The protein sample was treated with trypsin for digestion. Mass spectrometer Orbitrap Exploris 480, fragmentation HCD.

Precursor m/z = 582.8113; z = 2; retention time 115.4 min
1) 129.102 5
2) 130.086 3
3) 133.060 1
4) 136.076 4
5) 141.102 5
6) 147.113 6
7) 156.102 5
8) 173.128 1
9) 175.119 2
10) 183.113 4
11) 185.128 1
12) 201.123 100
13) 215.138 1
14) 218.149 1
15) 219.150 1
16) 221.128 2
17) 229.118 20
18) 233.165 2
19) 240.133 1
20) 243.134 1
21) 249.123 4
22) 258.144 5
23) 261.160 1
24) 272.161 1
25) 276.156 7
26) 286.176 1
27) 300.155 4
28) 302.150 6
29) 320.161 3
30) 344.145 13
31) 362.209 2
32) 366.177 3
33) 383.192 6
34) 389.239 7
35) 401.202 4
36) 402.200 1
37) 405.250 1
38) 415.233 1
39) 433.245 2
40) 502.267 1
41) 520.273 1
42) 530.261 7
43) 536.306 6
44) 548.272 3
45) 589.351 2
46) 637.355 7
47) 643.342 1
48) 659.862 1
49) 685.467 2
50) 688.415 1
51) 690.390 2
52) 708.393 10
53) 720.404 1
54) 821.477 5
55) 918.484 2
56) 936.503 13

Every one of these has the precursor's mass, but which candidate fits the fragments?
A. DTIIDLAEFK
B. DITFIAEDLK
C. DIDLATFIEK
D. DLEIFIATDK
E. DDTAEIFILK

Answer: C
b and y ions that find a matching peak: 1 for A, 3 for B, 10 for C, 3 for D and 1 for E.

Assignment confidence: 99%
Peak assignments: y1-H2O at 129.102, y1-NH3 at 130.086, y1 at 147.113, internal-LA at 185.128, a2 at 201.123, internal-IE-CO at 215.138, internal-TF-CO at 221.128, b2 at 229.118, internal-FI-CO at 233.165, internal-IE at 243.134, internal-TF at 249.123, y2-H2O at 258.144, internal-FI at 261.160, y2 at 276.156, internal-LAT at 286.176, internal-DLA at 300.155, internal-ATF-H2O at 302.150, internal-ATF at 320.161, b3 at 344.145, internal-TFI at 362.209, y3 at 389.239, internal-DLAT at 401.202, internal-LATF at 433.245, y4 at 536.306, y5 at 637.355, y6 at 708.393, y7 at 821.477, y8 at 936.503